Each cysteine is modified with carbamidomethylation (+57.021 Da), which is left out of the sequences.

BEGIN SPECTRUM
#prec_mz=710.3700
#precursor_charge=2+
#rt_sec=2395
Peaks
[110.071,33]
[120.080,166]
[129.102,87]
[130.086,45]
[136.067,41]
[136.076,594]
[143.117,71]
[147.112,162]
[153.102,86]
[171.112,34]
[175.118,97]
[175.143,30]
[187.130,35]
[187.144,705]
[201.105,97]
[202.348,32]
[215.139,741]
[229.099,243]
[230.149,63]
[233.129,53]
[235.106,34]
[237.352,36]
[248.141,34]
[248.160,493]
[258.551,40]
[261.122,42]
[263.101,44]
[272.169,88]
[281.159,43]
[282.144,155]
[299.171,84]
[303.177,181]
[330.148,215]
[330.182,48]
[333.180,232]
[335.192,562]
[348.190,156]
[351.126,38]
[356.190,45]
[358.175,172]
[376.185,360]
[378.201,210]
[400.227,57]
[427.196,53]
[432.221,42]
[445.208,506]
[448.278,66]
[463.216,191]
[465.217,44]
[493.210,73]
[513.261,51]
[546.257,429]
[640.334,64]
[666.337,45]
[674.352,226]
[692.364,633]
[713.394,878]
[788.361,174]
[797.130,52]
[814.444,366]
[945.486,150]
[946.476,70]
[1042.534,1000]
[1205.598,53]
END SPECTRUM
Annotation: 175.12 (y1 +R), 303.18 (y2 +Q), 432.22 (y3 +E), 713.39 (y6 +PAI), 814.44 (y7 +T), 945.49 (y8 +M), 1042.53 (y9 +P), 1205.60 (y10 +Y), 215.14 (b2 +TL), 378.20 (b3 +Y), 348.19 (y6-H2O++), 513.26 (y9-NH3++), 187.14 (a2), 201.11 (internal PM-CO), 229.10 (internal PM), 233.13 (internal YP-CO), 261.12 (internal YP), 330.15 (internal PMT), 493.21 (internal YPMT), 136.08 (Y immonium)
First choice: TLYPMTPAIEQR
Probability: 0.99
Measured neutral mass: 1418.725 Da

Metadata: Sample source (organism): Homo sapiens. Ion dissociation was performed by HCD.